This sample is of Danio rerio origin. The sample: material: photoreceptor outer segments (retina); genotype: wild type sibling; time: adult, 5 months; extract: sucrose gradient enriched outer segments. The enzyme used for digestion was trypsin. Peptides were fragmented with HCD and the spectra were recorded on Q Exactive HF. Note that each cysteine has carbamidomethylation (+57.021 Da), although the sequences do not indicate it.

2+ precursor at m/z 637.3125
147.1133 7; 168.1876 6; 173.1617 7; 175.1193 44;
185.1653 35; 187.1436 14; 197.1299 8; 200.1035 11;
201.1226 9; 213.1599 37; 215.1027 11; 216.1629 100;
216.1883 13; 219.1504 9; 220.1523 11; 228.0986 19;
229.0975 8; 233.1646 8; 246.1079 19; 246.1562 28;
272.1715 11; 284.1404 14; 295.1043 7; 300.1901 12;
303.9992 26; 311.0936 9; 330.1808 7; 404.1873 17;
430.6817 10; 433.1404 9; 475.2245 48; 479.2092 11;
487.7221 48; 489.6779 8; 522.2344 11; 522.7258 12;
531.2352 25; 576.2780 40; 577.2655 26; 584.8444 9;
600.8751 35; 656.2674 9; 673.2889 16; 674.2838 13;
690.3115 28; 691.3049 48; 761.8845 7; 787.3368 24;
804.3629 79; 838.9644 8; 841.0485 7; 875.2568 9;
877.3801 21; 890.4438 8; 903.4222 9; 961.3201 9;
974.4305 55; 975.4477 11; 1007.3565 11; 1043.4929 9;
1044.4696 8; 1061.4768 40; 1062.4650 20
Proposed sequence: VLSPWNSEDAR
How sure: 0.99
Could also be: none close
Formula: C55H84N16O19
Cleavages seen: 7 of 10
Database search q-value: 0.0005
Protein match: Pyruvate dehydrogenase E1 component subunit beta (pdhb, Q7T368)
Position in protein: 174-184
Observed mass: 1272.610 Da
Order taken from the database: V1-L2, S7-D9
Fragment matches: y1 = 175.1193, a2 = 185.1653, b2 = 213.1599, y2 = 246.1562, b3 = 300.1901, y7-NH3²⁺ = 430.6817, y8-NH3²⁺ = 479.2092, y8²⁺ = 487.7221, y9-H2O²⁺ = 522.2344, y9-NH3²⁺ = 522.7258, y9²⁺ = 531.2352, y5 = 577.2655, y6-H2O = 673.2889, y6-NH3 = 674.2838, y6 = 691.3049, y7 = 877.3801, y8 = 974.4305, y9 = 1061.4768